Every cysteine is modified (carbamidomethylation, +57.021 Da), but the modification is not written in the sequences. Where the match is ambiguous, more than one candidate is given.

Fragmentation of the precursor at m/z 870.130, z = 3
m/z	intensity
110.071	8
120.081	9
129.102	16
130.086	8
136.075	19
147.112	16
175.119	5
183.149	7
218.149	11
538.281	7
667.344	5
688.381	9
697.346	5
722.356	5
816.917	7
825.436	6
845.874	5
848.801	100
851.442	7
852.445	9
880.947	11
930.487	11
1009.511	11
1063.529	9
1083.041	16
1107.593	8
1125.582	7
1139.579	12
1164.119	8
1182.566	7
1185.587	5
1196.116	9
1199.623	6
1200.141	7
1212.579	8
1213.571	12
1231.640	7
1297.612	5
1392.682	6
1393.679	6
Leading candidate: VRYLEEERPFAIEQVTGM[Oxidation]LLAK
How sure: 0.90
PTMs: oxidation on M18; Elemental formula: C117H190N30O35S; Theoretical neutral mass: 2607.3731 Da; Backbone bonds with an ion: 9 of 21; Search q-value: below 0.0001; Residues whose order the peaks leave open: V1-R8, P9-E13, T16-G17
Fragment ions:
110.071	8	n/a
120.081	9	b2-NH3++
129.102	16	y1-H2O+
130.086	8	y1-NH3+
136.075	19	imm. Y
147.112	16	y1+
175.119	5	n/a
183.149	7	n/a
218.149	11	y2+
538.281	7	b8++
667.344	5	n/a
688.381	9	n/a
697.346	5	n/a
722.356	5	n/a
816.917	7	b13++
825.436	6	n/a
845.874	5	n/a
848.801	100	parent-CH4SO+++
851.442	7	n/a
852.445	9	n/a
880.947	11	b14++
930.487	11	b15++
1009.511	11	b17++
1063.529	9	n/a
1083.041	16	b18++
1107.593	8	n/a
1125.582	7	n/a
1139.579	12	b19++
1164.119	8	n/a
1182.566	7	n/a
1185.587	5	n/a
1196.116	9	b20++
1199.623	6	n/a
1200.141	7	n/a
1212.579	8	n/a
1213.571	12	n/a
1231.640	7	b21++
1297.612	5	n/a
1392.682	6	n/a
1393.679	6	n/a

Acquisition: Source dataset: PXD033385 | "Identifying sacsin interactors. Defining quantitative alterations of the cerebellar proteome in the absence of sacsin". Organisms in this study: Homo sapiens and Mus musculus. Cleavage enzyme: trypsin. Peptides were fragmented with HCD.